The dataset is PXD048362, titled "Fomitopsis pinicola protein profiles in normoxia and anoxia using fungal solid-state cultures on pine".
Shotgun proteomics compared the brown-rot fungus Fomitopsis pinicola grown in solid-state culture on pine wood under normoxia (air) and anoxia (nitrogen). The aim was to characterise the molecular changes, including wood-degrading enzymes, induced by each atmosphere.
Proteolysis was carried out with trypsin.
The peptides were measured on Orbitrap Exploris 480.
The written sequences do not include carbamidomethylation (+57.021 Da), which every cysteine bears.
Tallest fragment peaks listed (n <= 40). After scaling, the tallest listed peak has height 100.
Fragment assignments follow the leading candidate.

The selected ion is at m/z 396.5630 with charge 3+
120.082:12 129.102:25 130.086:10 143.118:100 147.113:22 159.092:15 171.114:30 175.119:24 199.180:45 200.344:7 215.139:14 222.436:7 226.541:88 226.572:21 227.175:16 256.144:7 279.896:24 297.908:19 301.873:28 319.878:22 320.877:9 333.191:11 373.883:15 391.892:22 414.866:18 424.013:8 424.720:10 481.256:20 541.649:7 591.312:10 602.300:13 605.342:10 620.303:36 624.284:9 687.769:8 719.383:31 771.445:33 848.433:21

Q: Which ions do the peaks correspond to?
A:
- y1, 147.113
- y5, 605.342
- y6, 719.383
- y7, 848.433
- y7(2+), 424.720
- y8(2+), 481.256
- b2, 227.175
- y1-H2O, 129.102
- y1-NH3, 130.086
- a2, 199.180

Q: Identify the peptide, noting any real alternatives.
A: LLLENSTNRK
Confidence: 99%

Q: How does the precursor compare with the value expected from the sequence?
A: That is an error of +0.2 ppm, since the calculated m/z is 396.5629.